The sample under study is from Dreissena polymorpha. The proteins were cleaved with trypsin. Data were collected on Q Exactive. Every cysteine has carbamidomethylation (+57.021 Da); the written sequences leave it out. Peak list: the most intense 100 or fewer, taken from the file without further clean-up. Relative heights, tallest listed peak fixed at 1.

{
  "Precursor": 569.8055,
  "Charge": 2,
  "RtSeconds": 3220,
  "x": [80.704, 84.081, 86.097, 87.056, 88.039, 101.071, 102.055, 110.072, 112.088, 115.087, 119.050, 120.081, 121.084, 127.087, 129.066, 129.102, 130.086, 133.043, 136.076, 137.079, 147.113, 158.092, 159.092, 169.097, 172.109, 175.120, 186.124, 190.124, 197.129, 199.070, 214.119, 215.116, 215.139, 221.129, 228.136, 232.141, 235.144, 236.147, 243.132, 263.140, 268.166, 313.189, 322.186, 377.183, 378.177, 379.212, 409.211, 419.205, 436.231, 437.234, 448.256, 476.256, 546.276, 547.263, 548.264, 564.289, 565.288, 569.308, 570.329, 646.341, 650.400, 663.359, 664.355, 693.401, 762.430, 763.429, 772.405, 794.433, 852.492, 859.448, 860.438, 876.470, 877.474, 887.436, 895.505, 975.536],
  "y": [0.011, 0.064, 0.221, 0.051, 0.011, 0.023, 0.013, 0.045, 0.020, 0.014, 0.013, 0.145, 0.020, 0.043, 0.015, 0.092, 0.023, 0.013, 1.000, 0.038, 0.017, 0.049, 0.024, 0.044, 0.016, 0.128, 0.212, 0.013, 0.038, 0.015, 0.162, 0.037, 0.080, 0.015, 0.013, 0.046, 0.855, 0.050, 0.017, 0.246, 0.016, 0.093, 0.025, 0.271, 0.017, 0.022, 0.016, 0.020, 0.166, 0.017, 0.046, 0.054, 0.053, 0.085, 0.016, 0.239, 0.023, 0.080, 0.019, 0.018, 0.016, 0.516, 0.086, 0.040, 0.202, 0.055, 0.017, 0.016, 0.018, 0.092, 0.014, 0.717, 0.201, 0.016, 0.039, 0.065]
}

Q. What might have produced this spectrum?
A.
1. YVNVVQGFGR	high, 99%

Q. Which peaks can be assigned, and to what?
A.
87.06 Imm-N
101.07 Imm-Q
112.09 Imm-R-NH3
120.08 Imm-F
121.08 Imm-F iso1
136.08 Imm-Y
137.08 Imm-Y iso1
158.09 y1-NH3
175.12 y1
186.12 int(VN-CO)
214.12 int(VN)
215.12 y2-NH3
228.14 int(VQ)
232.14 y2
235.14 a2
236.15 a2 iso1
263.14 b2
313.19 int(VNV)
377.18 b3
379.21 y3
419.21 y4-NH3
436.23 y4
437.23 y4 iso1
448.26 a4
476.26 b4
547.26 y5-NH3
548.26 y5-NH3 iso1
564.29 y5
565.29 y5 iso1
646.34 y6-NH3
663.36 y6
762.43 y7
763.43 y7 iso1
859.45 y8-NH3
876.47 y8
877.47 y8 iso1
975.54 y9

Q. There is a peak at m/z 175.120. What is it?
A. m/z 175.120 = y1; the last residue (R), charge 1+.

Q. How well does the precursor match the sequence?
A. Expected m/z 569.8038; deviation +2.9 ppm.